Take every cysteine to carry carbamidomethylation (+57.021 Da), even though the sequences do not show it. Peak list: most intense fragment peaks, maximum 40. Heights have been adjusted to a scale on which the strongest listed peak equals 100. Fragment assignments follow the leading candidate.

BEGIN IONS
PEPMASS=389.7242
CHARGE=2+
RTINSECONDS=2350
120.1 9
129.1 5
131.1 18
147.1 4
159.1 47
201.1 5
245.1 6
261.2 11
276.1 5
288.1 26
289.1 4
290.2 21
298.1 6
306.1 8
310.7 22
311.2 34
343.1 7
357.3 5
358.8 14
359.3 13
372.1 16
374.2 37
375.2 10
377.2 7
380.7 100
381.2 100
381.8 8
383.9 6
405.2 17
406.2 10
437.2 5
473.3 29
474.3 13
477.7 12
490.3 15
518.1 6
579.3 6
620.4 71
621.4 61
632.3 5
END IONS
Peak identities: 147.1: y1 +K, 261.2: y2 +N, 374.2: y3 +I, 473.3: y4 +V, 620.4: y5 +F, 310.7: y5^2, 159.1: b2 +GT, 306.1: b3 +F, 405.2: b4 +V, 518.1: b5 +I, 632.3: b6 +N, 129.1: y1-18, 357.3: y3-17, 288.1: b3-18, 131.1: a2, 377.2: a4, 490.3: a5, 380.7: p-18^2, 120.1: immonium F, 375.2: y3 iso1, 474.3: y4 iso1
Candidates, best first: {"GTFVINK": "99%"}
Formula: C36H59N9O10; Calculated mass: 777.4385 Da; Precursor mass error: -6.0 ppm; Share of listed intensity explained: 58%; Protein: ferroxidase (AB1Y20_013345, A0AB34INZ2); Residues: 95-101; Species: Prymnesium parvum; Residues whose order the peaks leave open: G1-T2

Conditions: The sample under study is from Prymnesium parvum. Sample details: strain: 12B1; material: lyophilized cell pellet; extract: tryptic peptides (urea/SDS lysate). Protease: trypsin. Fragmentation: CID; instrument: Orbitrap Fusion. Fragment m/z values are accurate only to about 0.5.